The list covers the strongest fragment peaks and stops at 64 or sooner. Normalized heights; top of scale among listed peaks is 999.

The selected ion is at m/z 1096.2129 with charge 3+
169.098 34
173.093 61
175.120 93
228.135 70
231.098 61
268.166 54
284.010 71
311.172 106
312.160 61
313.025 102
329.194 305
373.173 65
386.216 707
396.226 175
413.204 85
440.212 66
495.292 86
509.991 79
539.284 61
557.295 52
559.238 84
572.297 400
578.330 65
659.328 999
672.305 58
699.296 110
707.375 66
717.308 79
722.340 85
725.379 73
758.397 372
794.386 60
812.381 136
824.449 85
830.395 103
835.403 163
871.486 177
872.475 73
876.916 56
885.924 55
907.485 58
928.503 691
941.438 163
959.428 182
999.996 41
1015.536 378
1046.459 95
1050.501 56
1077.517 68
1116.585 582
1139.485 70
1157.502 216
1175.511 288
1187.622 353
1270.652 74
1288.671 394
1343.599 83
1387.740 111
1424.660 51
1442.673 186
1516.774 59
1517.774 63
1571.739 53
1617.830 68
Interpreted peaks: 175.120 (y1 +R), 329.194 (y3 +PG), 386.216 (y4 +G), 572.297 (y5 +W), 659.328 (y6 +S), 758.397 (y7 +V), 871.486 (y8 +L), 928.503 (y9 +G), 1015.536 (y10 +S), 1116.585 (y11 +T), 1187.622 (y12 +A), 1288.671 (y13 +T), 1387.740 (y14 +V), 1516.774 (y15 +E), 1617.830 (y16 +T), 173.093 (b2 +TA), 373.173 (b4 +AE), 559.238 (b6 +GE), 717.308 (b8 +GT), 830.395 (b9 +L), 959.428 (b10 +E), 1046.459 (b11 +S), 1175.511 (b12 +E), 1343.599 (b14 +PA), 1442.673 (b15 +V), 1270.652 (y13-H2O), 699.296 (b8-H2O), 812.381 (b9-H2O), 1157.502 (b12-H2O), 1424.660 (b15-H2O), 169.098 (int(PA)), 228.135 (int(VQ)), 231.098 (int(TE)), 268.166 (int(PAV)), 396.226 (int(PAVQ)), 495.292 (int(PAVQV)), 1517.774 (y15 isotope)
Candidates:
  TAAEGEGTLESEPAVQVTEVTATSGLVSWGPGR | 99%
Elemental formula: C140H224N38O53 | Intensity explained: 80% | Protein: Leucine-rich repeat and fibronectin type-III domain-containing protein 4 (LRFN4, Q6PJG9) | Residues: 395-427 | Observed mass: 3285.617 Da

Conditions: Organism(s): Homo sapiens. The peptides result from digestion with trypsin. Fragmentation technique: HCD.